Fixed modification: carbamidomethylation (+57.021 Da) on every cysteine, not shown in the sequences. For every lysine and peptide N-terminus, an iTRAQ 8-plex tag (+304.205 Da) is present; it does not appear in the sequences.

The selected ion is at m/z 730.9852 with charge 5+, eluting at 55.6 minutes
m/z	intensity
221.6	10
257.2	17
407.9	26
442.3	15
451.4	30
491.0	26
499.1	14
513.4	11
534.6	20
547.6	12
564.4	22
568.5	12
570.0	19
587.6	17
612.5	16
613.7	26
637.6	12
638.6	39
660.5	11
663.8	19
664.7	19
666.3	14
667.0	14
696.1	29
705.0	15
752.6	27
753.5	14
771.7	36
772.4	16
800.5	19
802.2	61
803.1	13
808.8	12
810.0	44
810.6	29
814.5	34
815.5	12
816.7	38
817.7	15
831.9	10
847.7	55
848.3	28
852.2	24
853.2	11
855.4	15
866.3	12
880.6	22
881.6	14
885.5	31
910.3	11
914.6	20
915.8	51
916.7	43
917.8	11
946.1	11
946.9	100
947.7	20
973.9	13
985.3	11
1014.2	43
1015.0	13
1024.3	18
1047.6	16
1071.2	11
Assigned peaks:
* 771.7 = y19(3+)
* 810.0 = y20(3+)
* 946.9 = y24(3+)
* 1014.2 = y26(3+)
* 442.3 = b1
* 221.6 = b1(2+)
* 513.4 = b2
* 257.2 = b2(2+)
* 814.5 = b5
* 407.9 = b5(2+)
* 847.7 = y21(3+) or b20(3+)
* 885.5 = y14(2+) or y22(3+)
* 815.5 = b5 13C
Top hit: HAVSDPSILDSLDLNEDEREVLINNINRR (fairly confident)
Precursor error: -1.9 ppm | Matched intensity: 30% | Backbone bonds with an ion: 6 of 28 | Protein: Eukaryotic translation initiation factor 2 subunit 1 (Eif2s1, P68101) | Protein positions: 155-183 | Measured neutral mass: 3649.890 Da | Order not shown by the fragments: S4-D5, P6-L9, S11-R29

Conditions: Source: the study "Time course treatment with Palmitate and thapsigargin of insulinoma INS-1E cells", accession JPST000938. The sample under study is from Rattus rattus. Recorded for this sample: material: INS-1E insulinoma cells; strain: INS-1E. Proteolytic enzyme: trypsin. Acquired on LTQ Orbitrap Velos with CID. The fragment scans are low resolution (about ±0.5 m/z).